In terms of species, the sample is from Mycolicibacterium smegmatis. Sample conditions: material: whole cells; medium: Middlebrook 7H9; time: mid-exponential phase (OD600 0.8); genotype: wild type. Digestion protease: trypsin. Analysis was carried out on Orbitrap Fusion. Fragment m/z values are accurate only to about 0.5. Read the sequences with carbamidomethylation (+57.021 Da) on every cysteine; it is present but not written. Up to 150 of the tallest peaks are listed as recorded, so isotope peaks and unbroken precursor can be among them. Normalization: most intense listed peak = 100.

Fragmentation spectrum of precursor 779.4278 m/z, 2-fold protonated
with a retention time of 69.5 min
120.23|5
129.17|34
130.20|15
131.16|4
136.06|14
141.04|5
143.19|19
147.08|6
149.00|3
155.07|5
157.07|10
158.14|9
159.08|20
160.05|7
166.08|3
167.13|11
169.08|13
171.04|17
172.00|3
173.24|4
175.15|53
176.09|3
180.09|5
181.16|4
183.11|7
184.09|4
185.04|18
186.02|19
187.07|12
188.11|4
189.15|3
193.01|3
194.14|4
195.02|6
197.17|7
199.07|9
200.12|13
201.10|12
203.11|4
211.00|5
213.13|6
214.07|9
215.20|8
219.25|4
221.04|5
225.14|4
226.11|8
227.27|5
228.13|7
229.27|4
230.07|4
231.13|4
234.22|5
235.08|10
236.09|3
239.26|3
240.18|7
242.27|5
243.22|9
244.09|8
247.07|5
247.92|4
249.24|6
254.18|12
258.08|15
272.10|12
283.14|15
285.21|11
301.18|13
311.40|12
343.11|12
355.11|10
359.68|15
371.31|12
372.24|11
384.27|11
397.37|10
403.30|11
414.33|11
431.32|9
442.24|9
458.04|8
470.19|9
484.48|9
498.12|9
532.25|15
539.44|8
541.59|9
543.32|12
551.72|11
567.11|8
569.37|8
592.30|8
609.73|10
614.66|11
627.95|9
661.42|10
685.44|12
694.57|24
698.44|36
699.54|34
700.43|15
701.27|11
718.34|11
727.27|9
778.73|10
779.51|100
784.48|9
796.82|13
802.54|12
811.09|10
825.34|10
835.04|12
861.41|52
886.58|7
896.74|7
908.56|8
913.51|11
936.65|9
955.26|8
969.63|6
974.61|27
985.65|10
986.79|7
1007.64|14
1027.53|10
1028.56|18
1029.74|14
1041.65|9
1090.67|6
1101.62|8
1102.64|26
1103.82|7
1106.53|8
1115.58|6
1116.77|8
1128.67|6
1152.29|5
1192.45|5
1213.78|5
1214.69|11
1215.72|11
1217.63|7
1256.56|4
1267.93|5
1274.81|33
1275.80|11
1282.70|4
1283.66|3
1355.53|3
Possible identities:
- GLIGDKLSLEELDR (99%)
Modifications: none; Calculated mass: 1556.8410 Da; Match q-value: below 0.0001; Protein's organism: Mycolicibacterium smegmatis; Order not fixed by the main ion series: G1-L2, L12-D13
Fragment ions: 175.15 (y1+); 403.30 (y3+); 532.25 (y4+); 661.42 (y5+); 861.41 (y7+); 974.61 (y8+); 1102.64 (y9+); 1217.63 (y10+); 1274.81 (y11+); 694.57 (y12++); 171.04 (b2+); 784.48 (b8+); 143.19 (a2+); 1103.82 (y9+ 13C); 1275.80 (y11+ 13C)